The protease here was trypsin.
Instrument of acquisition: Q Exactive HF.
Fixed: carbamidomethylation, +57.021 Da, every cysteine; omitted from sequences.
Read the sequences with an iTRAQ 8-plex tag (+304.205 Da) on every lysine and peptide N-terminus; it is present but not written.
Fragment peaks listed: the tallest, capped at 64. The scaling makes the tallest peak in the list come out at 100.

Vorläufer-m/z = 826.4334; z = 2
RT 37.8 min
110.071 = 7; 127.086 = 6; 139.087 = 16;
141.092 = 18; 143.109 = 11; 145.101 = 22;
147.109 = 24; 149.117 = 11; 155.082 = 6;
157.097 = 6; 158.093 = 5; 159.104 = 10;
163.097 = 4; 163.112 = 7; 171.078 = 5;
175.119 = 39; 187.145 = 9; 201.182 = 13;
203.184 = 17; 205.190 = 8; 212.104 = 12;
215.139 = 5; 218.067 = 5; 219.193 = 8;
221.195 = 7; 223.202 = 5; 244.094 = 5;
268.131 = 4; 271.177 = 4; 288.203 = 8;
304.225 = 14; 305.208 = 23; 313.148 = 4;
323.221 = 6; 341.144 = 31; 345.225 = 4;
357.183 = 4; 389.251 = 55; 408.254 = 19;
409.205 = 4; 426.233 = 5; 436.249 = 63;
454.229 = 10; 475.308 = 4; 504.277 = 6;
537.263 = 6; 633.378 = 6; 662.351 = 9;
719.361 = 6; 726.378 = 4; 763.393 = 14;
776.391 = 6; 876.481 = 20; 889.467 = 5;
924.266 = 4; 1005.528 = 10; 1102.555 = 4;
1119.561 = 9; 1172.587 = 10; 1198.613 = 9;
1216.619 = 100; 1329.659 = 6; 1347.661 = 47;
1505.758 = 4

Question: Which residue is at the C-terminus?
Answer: R (arginine).

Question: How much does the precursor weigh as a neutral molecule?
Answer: It comes to 1650.852 Da, via (m/z − 1.00728) × 2.

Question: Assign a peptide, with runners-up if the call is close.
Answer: MPNEITSADTIR
How sure: 0.99

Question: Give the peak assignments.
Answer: 158.093 y1-NH3, 175.119 y1, 187.145 int(IT-CO), 212.104 int(PN), 215.139 int(IT), 244.094 int(NE), 271.177 y2-NH3, 288.203 y2, 341.144 int(PNE), 389.251 y3, 408.254 a1, 436.249 b1, 454.229 int(PNEI), 504.277 y4, 662.351 y6, 763.393 y7, 776.391 b4, 876.481 y8, 889.467 b5, 1005.528 y9, 1102.555 y10-NH3, 1119.561 y10, 1198.613 y11-H2O, 1216.619 y11, 1347.661 b10-NH3